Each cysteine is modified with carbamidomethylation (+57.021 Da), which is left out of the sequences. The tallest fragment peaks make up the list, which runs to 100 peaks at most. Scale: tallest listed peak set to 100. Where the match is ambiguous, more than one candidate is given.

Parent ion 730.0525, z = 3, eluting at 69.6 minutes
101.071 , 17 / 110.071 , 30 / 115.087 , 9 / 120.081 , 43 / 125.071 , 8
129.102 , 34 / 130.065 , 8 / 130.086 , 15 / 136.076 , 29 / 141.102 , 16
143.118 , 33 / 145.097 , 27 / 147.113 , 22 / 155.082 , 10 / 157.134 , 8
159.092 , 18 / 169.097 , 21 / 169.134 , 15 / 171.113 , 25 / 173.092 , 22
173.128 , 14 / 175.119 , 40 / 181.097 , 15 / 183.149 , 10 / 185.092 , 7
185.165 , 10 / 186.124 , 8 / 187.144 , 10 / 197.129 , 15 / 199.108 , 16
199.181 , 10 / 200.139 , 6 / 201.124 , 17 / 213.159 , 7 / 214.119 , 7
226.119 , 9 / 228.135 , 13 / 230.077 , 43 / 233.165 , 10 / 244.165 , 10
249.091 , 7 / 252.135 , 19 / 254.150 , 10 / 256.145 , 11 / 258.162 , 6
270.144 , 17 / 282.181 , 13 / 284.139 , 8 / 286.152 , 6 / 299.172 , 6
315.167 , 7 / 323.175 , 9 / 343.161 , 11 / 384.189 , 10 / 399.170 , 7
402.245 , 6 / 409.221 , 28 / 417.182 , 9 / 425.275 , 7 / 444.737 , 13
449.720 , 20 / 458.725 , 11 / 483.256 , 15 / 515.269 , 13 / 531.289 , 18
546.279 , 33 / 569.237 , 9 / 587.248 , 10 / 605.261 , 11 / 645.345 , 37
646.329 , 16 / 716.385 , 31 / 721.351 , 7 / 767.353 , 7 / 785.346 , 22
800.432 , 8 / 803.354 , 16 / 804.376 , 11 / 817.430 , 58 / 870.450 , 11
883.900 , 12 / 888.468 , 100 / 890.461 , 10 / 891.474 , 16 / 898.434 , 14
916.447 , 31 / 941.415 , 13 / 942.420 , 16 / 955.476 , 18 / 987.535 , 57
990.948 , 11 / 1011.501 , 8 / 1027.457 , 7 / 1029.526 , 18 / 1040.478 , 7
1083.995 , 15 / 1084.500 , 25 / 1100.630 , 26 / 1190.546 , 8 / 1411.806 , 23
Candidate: TAPATM[+15.9949]STPTILVATAVHAYR [99%]
Elemental formula: C96H158N26O30S; Monoisotopic mass: 2187.1358 Da; Matched intensity: 39%; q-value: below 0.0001; Protein match: FK506-binding protein 15 (FKBP15, Q5T1M5); Precursor neutral mass: 2187.136 Da; Residues the ladder does not order: T1-A2, A4-T8, P9-I11, A19-Y20
Peak annotations:
H immonium 110.071
Y immonium 136.076
a2 145.097
b2-H2O 155.082
b2 173.092
y1 175.119
b3-H2O 252.135
b3 270.144
y5++ 323.175
y3 409.221
int. PATM[+15.9949] 417.182
int. PTIL 425.275
y8++ 444.737
y4 546.279
int. PATM[+15.9949]ST 605.261
y5 645.345
y6 716.385
y7 817.430
y8-H2O 870.450
y8 888.468
b18++ 890.461
y9 987.535
y10 1100.630
y13 1411.806

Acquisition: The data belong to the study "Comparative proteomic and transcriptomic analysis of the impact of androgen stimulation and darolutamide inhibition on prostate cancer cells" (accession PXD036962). Sample species: Homo sapiens. Recorded for this sample: strain: VCaP; material: prostate cancer cell line. Peptides were produced with trypsin as the protease. How were the spectra acquired? On Q Exactive Plus, using HCD.